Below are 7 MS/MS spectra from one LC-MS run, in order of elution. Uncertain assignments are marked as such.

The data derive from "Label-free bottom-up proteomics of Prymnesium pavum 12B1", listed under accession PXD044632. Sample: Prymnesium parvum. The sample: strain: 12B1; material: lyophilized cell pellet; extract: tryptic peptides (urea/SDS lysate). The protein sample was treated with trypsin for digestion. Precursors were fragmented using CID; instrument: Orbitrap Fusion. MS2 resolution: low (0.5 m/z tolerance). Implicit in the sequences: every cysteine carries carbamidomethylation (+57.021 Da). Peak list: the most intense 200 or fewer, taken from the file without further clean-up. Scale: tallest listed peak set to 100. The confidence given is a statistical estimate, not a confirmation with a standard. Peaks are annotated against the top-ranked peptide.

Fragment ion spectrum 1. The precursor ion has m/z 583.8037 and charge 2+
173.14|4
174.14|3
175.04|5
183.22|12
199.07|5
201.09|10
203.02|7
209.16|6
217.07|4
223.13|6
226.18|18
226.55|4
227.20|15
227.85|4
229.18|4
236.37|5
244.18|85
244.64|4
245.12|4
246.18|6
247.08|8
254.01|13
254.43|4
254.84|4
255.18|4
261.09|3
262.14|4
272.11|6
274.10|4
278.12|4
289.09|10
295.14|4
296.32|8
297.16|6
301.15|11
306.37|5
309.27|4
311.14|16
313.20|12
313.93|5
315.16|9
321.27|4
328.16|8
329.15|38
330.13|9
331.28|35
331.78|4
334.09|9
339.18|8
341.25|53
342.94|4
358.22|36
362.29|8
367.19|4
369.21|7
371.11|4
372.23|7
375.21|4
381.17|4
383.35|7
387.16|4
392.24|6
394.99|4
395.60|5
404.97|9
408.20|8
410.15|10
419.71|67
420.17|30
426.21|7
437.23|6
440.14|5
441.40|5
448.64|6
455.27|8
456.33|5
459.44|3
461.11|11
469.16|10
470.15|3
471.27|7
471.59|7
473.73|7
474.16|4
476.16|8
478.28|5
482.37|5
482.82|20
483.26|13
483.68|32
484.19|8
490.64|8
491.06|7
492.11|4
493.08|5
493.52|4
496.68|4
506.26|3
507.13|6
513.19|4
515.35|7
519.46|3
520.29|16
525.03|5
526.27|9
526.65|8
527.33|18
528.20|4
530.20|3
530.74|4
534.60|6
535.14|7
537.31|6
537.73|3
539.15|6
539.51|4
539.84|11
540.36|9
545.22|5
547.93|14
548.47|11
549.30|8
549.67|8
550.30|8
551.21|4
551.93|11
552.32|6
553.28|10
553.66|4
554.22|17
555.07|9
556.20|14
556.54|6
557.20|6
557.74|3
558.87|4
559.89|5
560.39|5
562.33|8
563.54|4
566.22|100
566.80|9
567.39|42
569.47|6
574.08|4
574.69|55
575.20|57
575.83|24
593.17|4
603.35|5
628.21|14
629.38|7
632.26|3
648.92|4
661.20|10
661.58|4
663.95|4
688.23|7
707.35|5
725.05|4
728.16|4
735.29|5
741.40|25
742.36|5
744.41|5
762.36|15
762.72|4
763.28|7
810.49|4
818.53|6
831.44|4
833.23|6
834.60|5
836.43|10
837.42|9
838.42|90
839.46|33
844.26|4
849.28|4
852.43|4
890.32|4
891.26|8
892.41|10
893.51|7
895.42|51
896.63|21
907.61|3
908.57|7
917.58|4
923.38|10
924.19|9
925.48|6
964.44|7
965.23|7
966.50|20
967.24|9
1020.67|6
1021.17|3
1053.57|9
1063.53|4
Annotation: none
Call: no peptide assigned
Observed mass: 1165.593 Da

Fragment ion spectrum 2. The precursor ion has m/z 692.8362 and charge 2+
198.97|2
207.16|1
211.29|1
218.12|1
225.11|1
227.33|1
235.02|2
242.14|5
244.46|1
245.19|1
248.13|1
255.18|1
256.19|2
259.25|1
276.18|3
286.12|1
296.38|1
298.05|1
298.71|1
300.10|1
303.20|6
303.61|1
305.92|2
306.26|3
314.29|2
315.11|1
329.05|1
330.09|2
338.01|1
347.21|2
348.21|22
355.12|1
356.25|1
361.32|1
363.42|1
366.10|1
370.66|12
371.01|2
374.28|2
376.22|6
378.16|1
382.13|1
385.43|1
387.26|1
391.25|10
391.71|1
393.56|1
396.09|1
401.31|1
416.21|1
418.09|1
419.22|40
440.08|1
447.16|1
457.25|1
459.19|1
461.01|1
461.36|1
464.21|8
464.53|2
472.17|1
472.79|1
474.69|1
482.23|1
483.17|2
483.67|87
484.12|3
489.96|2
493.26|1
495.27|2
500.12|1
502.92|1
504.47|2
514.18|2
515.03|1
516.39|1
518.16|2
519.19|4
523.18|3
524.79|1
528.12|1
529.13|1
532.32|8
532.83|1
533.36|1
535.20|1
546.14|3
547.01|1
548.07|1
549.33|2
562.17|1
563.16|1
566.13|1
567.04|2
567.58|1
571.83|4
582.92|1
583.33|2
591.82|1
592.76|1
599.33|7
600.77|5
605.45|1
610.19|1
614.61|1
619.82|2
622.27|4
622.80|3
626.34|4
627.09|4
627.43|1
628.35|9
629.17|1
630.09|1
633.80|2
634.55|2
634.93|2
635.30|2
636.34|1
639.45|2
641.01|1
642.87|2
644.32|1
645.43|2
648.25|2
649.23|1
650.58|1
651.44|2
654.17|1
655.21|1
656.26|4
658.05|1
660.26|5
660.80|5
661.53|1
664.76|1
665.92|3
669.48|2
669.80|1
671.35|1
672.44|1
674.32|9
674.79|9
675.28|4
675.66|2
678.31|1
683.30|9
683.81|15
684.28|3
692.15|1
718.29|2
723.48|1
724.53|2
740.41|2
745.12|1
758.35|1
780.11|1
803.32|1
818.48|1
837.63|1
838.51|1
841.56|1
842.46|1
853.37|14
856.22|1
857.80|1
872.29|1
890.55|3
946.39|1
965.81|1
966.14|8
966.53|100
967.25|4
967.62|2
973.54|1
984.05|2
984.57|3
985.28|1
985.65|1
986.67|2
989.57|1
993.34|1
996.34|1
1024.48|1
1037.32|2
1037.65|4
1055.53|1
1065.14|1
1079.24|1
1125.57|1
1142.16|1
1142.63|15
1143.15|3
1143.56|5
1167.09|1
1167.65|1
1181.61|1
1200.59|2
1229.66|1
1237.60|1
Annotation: none
Call: not identified
Observed mass: 1383.658 Da

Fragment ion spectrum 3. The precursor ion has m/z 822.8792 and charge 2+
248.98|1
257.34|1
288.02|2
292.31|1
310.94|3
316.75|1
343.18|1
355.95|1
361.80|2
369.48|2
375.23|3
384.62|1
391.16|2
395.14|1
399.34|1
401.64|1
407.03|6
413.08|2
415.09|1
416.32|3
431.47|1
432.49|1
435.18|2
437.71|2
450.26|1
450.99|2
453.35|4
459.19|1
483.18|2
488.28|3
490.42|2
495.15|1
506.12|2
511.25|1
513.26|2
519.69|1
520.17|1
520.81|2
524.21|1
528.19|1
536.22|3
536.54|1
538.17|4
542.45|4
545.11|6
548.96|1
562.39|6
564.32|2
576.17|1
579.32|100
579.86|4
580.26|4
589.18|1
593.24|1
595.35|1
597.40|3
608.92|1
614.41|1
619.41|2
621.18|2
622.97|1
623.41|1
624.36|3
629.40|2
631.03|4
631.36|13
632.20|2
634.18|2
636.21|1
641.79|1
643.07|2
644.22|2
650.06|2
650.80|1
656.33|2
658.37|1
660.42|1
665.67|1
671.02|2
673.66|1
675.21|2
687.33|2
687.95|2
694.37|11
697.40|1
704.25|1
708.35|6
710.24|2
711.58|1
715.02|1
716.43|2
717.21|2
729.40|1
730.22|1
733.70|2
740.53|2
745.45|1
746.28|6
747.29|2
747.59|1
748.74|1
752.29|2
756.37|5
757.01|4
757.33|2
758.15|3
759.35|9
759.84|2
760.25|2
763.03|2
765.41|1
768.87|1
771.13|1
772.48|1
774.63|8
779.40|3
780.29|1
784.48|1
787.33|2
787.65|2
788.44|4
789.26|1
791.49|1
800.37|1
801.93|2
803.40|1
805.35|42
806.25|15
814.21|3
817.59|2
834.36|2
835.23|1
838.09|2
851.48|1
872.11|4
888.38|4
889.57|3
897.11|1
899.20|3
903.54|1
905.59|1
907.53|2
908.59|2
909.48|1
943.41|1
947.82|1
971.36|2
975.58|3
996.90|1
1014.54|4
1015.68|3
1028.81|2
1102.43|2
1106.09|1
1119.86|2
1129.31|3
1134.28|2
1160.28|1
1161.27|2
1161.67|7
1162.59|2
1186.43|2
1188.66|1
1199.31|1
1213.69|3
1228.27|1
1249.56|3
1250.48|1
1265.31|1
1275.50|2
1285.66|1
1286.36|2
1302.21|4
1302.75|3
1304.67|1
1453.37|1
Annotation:
  631.36 y7
  746.28 y8
  1014.54 b13
  888.38 y10
  889.57 y10 isotope
  1015.68 b13 isotope
  632.20 y7 isotope
  747.29 y8 isotope
Call: AAGAAAAGESAADPSSGAGR, 0.60
Observed mass: 1643.744 Da

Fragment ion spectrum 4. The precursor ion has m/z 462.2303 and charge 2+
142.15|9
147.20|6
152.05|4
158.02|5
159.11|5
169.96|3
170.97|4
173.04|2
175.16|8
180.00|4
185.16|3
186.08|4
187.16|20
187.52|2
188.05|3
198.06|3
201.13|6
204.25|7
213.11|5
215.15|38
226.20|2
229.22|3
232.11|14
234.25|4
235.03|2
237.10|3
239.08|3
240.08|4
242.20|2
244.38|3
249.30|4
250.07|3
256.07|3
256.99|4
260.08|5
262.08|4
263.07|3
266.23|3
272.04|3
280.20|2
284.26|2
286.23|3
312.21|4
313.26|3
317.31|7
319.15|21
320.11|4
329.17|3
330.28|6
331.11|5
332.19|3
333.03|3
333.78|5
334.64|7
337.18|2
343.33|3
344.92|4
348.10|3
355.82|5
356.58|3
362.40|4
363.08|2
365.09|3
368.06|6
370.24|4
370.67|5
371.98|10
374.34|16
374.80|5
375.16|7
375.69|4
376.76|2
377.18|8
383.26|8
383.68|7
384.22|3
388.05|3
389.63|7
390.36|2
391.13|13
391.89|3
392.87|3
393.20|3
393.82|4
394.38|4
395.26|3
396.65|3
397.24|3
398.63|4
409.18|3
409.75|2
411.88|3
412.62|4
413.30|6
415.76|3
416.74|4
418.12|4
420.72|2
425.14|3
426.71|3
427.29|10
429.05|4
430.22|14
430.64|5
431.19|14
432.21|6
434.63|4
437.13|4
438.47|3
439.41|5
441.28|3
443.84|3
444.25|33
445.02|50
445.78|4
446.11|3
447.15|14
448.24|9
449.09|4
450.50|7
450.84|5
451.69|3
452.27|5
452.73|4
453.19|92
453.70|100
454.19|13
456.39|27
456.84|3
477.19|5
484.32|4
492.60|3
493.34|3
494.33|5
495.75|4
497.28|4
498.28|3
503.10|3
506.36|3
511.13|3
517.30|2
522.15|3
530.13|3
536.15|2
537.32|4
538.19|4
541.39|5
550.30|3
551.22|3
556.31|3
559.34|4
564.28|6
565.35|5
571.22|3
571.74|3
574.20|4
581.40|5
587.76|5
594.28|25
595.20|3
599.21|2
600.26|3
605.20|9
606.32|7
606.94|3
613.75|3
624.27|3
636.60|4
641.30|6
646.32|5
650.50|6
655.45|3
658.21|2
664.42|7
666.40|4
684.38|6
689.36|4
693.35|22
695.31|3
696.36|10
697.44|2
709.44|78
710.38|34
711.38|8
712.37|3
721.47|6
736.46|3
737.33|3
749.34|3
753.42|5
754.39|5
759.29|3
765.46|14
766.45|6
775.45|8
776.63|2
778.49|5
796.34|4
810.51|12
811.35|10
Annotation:
  453.70 prec-H2O(2+)
  709.44 y6
  215.15 b2
  710.38 y6 isotope
  594.28 y5
  319.15 y3
  187.16 a2
  430.22 y4-NH3
  447.15 y4
  810.51 y7
  605.20 b5
  175.16 y1
  595.20 y5 isotope
Call: LTDFQGSR, 0.85
Modified residues: none | Elemental formula: C39H62N12O14 | Precursor error: -5.2 ppm | Observed mass: 922.446 Da

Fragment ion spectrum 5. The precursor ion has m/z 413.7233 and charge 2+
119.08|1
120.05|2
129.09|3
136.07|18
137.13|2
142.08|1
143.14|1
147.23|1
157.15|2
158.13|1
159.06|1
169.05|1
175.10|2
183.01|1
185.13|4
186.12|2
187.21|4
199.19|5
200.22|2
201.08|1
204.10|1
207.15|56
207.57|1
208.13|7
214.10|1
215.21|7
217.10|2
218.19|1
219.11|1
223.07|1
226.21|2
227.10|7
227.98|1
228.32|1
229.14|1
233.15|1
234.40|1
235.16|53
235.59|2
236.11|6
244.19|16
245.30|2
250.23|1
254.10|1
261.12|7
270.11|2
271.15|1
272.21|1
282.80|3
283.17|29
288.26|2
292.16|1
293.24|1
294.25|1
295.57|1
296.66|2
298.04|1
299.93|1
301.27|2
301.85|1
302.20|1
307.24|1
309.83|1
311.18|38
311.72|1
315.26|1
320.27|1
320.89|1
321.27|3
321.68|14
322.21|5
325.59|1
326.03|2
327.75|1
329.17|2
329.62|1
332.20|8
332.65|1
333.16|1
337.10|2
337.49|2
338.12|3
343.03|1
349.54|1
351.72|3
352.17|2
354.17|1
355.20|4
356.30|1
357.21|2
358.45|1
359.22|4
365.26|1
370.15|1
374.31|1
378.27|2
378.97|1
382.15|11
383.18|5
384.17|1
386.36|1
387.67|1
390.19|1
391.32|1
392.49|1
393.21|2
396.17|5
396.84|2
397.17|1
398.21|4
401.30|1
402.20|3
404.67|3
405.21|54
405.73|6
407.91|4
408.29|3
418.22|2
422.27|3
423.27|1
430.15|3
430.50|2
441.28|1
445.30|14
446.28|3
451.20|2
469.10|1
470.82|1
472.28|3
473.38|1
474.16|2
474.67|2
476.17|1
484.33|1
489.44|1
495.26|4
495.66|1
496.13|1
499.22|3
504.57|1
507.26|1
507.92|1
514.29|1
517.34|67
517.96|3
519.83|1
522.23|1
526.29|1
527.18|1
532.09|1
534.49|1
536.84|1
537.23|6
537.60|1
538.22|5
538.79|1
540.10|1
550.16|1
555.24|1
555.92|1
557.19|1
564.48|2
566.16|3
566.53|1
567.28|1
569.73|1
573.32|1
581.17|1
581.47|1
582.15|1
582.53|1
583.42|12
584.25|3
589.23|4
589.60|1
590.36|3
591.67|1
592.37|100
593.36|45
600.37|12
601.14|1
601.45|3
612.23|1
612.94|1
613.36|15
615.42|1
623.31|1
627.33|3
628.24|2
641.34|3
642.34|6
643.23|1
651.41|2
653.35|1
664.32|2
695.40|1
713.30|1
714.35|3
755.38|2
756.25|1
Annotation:
  592.37 y6
  207.15 a2
  405.21 prec-H2O(2+)
  235.16 b2
  593.36 y6 isotope
  136.07 imm(Y)
  244.19 y3-NH3
  445.30 y5
  382.15 b3
  332.20 y4
  261.12 y3
  495.26 b4
  446.28 y5 isotope
  129.09 y1-H2O
  217.10 b2-H2O
Call: AYFLAGGK, 0.60
Observed mass: 825.432 Da

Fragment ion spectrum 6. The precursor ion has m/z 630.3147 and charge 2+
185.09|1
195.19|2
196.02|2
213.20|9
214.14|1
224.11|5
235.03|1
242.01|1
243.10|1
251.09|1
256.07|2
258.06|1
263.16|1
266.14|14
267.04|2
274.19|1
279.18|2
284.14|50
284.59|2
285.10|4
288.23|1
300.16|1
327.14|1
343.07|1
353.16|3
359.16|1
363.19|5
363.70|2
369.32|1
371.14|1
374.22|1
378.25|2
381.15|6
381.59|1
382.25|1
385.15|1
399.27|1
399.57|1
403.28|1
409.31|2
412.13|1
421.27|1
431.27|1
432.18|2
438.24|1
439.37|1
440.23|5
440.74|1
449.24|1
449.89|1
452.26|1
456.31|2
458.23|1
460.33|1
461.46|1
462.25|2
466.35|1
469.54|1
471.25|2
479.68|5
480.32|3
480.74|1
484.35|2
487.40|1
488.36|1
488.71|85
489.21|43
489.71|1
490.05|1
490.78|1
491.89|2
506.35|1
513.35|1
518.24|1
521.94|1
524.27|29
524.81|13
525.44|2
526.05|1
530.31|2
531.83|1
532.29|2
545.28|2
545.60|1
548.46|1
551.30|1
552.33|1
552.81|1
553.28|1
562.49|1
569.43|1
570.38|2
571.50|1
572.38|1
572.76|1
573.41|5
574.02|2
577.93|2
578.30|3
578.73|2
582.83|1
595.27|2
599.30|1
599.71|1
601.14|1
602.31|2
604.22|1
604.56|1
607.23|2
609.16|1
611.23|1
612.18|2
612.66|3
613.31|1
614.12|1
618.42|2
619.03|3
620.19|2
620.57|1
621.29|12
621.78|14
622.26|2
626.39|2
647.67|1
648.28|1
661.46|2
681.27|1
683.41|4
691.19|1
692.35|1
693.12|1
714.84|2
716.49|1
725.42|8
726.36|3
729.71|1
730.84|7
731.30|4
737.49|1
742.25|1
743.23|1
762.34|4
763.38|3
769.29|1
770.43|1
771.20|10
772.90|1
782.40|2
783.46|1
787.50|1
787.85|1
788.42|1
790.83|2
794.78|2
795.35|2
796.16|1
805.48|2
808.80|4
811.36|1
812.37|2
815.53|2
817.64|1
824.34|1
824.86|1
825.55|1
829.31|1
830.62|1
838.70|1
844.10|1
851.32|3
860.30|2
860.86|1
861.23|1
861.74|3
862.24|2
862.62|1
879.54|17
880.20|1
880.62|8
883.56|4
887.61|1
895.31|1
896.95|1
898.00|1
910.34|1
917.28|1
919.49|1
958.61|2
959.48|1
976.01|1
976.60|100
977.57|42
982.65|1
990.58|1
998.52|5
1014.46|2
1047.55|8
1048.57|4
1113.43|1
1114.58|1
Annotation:
  976.60 y8
  488.71 y8(2+)
  284.14 b3
  977.57 y8 isotope
  524.27 y9(2+)
  879.54 y7
  266.14 b3-H2O
  621.29 prec-H2O(2+)
  213.20 b2
  1047.55 y9
  381.15 b4
  363.19 b4-H2O
  440.23 y7(2+)
  1048.57 y9 isotope
  353.16 a4
  256.07 a3
  409.31 y3
  958.61 y8-H2O
  959.48 y8-H2O isotope
Call: DPAPPPFEYVK, 0.98
Modified residues: none | Elemental formula: C61H86N12O17 | Precursor error: -6.8 ppm | Observed mass: 1258.615 Da

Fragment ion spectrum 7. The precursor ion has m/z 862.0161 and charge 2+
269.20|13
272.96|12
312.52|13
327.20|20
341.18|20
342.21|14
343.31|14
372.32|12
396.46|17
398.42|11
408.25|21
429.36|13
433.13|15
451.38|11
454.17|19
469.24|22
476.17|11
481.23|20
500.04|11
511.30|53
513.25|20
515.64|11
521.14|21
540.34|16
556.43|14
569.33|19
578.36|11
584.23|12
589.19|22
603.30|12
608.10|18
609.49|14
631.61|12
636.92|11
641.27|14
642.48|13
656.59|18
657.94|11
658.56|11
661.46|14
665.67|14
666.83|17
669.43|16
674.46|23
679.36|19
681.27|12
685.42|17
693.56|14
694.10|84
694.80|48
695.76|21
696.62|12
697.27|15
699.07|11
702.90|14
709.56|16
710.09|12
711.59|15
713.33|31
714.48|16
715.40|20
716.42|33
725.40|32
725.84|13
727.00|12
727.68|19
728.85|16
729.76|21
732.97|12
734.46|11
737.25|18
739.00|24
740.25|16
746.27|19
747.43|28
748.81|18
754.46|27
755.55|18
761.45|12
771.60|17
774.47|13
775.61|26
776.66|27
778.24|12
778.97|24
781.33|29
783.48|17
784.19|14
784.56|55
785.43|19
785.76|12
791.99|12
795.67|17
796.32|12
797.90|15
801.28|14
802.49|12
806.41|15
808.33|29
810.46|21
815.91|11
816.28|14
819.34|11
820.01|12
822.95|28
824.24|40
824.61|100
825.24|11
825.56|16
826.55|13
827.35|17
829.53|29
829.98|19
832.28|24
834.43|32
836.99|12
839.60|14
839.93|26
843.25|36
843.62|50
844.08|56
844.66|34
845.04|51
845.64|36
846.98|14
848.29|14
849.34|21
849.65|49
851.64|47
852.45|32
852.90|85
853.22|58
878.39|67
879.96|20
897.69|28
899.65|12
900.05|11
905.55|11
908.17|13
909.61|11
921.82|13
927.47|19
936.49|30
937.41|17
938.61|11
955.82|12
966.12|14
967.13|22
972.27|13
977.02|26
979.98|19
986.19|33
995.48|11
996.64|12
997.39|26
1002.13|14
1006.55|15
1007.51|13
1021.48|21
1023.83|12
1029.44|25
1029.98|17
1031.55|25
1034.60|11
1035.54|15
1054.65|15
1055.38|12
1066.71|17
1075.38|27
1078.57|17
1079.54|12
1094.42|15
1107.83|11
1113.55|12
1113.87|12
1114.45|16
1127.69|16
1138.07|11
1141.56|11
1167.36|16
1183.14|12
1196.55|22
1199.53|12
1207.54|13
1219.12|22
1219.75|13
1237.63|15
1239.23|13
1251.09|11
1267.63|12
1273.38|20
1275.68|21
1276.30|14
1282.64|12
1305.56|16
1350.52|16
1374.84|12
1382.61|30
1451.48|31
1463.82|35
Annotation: none
Call: unknown
Observed mass: 1722.018 Da